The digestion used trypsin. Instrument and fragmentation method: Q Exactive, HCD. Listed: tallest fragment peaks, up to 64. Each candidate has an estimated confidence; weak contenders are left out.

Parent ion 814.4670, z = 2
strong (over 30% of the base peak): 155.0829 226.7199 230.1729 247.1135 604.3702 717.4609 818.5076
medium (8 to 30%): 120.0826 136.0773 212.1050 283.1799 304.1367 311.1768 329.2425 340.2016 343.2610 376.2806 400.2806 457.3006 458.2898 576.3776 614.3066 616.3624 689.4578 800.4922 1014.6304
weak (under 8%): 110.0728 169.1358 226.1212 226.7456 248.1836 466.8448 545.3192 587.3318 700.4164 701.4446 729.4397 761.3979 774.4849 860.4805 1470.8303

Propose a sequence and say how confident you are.
* [TMT6plex]-VAGFITPVPGGVGPM	99%

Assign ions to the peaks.
tag ion at 230.1729; y2 at 247.1135; b4 at 604.3702; b5 at 717.4609; b6 at 818.5076; int(PGG) at 212.1050; b8 at 1014.6304; y3 at 304.1367; immonium F at 120.0826; a4 at 576.3776; y7 at 614.3066; b6-H2O at 800.4922; b1 at 329.2425; a5 at 689.4578; b3 at 457.3006; int(VPGG) at 311.1768; b2 at 400.2806

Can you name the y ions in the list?
y2, y3 and y7.

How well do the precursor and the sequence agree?
Referenced to the computed m/z of 814.4576, the error is +11.5 ppm.